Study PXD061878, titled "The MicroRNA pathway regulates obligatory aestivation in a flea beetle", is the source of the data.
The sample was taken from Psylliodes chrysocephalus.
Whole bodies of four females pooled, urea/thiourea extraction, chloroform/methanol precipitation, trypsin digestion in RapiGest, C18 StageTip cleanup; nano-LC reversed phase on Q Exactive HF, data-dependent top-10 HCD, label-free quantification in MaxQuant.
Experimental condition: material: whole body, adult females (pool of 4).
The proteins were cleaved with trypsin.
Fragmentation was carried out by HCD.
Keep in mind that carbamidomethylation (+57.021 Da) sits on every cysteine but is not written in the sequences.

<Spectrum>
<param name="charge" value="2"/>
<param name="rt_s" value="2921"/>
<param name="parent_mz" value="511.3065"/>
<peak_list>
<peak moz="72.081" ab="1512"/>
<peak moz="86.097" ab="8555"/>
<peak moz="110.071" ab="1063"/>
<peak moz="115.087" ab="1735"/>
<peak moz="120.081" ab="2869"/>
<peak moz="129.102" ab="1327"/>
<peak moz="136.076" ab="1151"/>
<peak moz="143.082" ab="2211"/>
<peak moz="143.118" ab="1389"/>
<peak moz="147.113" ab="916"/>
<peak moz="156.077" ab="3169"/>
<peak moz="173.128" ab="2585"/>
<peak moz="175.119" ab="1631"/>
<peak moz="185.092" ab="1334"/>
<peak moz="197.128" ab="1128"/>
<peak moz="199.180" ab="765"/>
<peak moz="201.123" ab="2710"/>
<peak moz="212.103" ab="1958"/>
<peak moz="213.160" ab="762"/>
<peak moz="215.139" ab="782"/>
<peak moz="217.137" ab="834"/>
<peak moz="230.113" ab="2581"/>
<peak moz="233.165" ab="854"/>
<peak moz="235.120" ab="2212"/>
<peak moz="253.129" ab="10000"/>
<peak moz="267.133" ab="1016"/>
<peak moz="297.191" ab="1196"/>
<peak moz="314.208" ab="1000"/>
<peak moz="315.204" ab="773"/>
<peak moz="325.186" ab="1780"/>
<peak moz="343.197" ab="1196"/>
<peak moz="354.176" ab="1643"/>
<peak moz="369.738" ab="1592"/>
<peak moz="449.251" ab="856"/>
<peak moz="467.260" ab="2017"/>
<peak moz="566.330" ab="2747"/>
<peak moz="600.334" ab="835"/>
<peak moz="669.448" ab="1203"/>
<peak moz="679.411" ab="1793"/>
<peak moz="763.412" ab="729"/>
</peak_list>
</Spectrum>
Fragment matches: 156.077: y1 +H, 253.129: y2 +P, 354.176: y3 +T, 467.260: y4 +L, 566.330: y5 +V, 679.411: y6 +L, 143.082: b2 +AA, 230.113: b3 +S, 343.197: b4 +L, 235.120: y2-H2O, 449.251: y4-H2O, 212.103: b3-H2O, 325.186: b4-H2O, 115.087: a2, 315.204: a4, 173.128: internal-SL-CO, 197.128: internal-LT-H2O, 201.123: internal-SL, 213.160: internal-LV, 215.139: internal-LT, 314.208: internal-SLL, 72.081: imm(V), 86.097: imm(L/I), 110.071: imm(H)
Interpretation: AASLLVLTPH
Confidence: 0.99
Competing matches: none
PTMs: none; Calculated mass: 1020.5968 Da; Share of listed intensity explained: 74%; Backbone bonds with an ion: 8 of 9; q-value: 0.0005; Taxon: Psylliodes chrysocephalus; Precursor neutral mass: 1020.598 Da